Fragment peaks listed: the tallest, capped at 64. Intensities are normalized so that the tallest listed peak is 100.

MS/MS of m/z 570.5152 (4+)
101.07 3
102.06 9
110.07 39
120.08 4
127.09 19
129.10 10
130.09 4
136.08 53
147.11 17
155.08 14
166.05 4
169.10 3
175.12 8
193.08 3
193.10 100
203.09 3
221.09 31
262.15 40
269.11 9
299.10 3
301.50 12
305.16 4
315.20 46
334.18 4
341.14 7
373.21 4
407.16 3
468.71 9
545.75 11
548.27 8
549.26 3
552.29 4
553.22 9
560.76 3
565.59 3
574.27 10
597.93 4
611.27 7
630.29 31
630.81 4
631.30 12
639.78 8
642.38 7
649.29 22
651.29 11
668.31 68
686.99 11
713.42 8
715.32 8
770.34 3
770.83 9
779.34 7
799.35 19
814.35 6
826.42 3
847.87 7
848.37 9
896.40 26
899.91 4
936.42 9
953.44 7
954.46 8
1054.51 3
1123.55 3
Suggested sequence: GYLGPPHQGAPMHHMPGHDSR (very high, 99%)
Mods: none | Molecular formula: C98H143N33O27S2 | Calculated mass: 2278.0273 Da | Protein: Cleavage stimulation factor subunit 2 (CSTF2, A0A8V0YX48) | Position in protein: 369-389 | Organism: Gallus gallus | Neutral mass: 2278.032 Da | Residues the ladder does not order: G1-Y2, G9-A10, P11-H13, P16-D19
Peak identities:
ion	m/z
y1	175.12
y2	262.15
y6	668.31
y7	799.35
y8	936.42
y8++	468.71
y11++	651.29
y13++	715.32
y14++	779.34
y15++	847.87
y15+++	565.59
y16++	896.40
y16+++	597.93
y17+++	630.29
y18+++	649.29
y19+++	686.99
b2	221.09
b3	334.18
y14-H2O++	770.34
y14-NH3++	770.83
b2-H2O	203.09
a2	193.10
internal-GP-CO	127.09
internal-GP	155.08
internal-AP	169.10
internal-MH	269.11
internal-PGHD	407.16
imm Q	101.07
imm H	110.07
imm Y	136.08
y15++ iso1	848.37

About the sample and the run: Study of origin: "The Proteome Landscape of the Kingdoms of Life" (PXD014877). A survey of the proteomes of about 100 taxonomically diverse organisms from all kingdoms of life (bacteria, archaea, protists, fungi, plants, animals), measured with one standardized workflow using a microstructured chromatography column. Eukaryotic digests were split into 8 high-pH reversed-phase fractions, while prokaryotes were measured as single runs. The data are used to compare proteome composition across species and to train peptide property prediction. Sample conditions: organism: Gallus gallus; fraction: high-pH fraction 7. The protease used was trypsin. The instrument was Q Exactive, and the fragmentation method was HCD.